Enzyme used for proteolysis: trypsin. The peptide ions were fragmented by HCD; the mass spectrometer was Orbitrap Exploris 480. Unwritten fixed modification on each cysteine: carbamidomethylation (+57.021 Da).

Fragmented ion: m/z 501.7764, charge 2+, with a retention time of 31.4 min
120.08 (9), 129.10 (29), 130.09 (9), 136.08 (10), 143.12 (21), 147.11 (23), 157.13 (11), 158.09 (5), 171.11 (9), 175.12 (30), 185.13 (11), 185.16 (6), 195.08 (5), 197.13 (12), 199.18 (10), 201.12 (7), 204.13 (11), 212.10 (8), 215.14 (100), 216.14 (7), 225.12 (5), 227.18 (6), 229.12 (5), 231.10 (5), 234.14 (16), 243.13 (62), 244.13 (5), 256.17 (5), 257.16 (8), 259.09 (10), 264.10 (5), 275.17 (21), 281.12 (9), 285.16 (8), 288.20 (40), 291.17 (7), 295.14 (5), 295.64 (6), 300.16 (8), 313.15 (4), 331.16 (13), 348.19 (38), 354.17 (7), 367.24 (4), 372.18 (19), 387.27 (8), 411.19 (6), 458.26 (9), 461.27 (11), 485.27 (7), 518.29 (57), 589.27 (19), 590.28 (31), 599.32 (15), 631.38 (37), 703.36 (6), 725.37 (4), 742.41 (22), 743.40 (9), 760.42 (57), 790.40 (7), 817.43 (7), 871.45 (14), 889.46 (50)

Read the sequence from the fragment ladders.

In neutral form, the 2+ precursor at m/z 501.7764 has a mass of 1001.538 Da.

Start at 19.018 (water plus a proton) and follow the y series from the C-terminus:
y1 147.11: +128.09 = K
y2 234.14: +87.03 = S
y3 348.19: +114.05 = N
y4 461.27: +113.08 = L/I
y5 518.29: +57.02 = G
y6 631.38: +113.09 = L/I
y7 760.42: +129.04 = E
y8 889.46: +129.04 = E
Interval from the last y ion to the full peptide (MH+): 113.09 = L/I

b series, N-terminal end first, starting from the mass of a proton (1.007):
b2 243.13: +242.12 = perhaps E + L/I, or K + N (order unknown)
b3 372.18: +129.05 = E

With a calculated mass of 1001.539 Da, IEELGLNSK is the matched peptide. The steps do not tell L from I, so the letters chosen there are not shown by the ladders.

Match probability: 99%
Fragment ions:
y1	147.11
y2	234.14
y3	348.19
y4	461.27
y5	518.29
y6	631.38
y7	760.42
y8	889.46
b2	243.13
b3	372.18
y1-H2O	129.10
y1-NH3	130.09
y3-NH3	331.16
y7-H2O	742.41
y8-H2O	871.45
b2-H2O	225.12
b3-H2O	354.17
a2	215.14
internal LG-CO	143.12
internal LG	171.11
internal EE-CO	231.10
internal EE	259.09
internal GLN	285.16
internal ELG	300.16